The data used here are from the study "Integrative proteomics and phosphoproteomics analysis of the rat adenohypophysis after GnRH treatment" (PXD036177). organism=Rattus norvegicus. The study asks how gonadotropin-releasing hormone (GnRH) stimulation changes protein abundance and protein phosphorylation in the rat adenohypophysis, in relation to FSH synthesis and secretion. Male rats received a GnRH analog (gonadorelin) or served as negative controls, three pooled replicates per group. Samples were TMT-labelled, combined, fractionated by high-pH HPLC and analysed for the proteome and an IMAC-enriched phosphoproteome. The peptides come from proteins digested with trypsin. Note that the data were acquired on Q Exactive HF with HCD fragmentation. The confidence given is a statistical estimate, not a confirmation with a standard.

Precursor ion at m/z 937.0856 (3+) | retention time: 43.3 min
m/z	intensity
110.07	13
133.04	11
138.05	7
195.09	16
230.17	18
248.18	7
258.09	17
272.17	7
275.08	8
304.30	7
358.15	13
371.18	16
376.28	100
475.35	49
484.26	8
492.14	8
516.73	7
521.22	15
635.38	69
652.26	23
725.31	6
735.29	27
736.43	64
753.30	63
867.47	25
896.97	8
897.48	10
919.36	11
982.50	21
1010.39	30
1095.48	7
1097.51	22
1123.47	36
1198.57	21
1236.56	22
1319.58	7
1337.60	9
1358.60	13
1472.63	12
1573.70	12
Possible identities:
1. HGYYMTPC(cam)ILTNC(cam)TDDMTC(cam)VK(tmt) [very strong]
Mods: carbamidomethylation on C8, carbamidomethylation on C13, carbamidomethylation on C19 and a TMT 6/10/11-plex tag on K21; Precursor mass error: +3.5 ppm; Share of listed intensity explained: 92%; Bond coverage: 18 of 20; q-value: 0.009; Observed mass: 2808.235 Da
Fragment ions: {"immonium H": 110.07, "immonium C(cam)": 133.04, "b2": 195.09, "intact tag": 230.17, "internal-PC(cam)": 258.09, "internal-NC(cam)": 275.08, "b3": 358.15, "internal-PC(cam)I": 371.18, "y1": 376.28, "y2": 475.35, "internal-PC(cam)IL": 484.26, "internal-C(cam)TDD": 492.14, "b4": 521.22, "y3": 635.38, "b5": 652.26, "a6": 725.31, "b6-H2O": 735.29, "y4": 736.43, "b6": 753.30, "y5": 867.47, "y6": 982.50, "b8": 1010.39, "a9": 1095.48, "y7": 1097.51, "b9": 1123.47, "y8": 1198.57, "b10": 1236.56, "b11-H2O": 1319.58, "b11": 1337.60, "y9": 1358.60, "y10": 1472.63, "y11": 1573.70}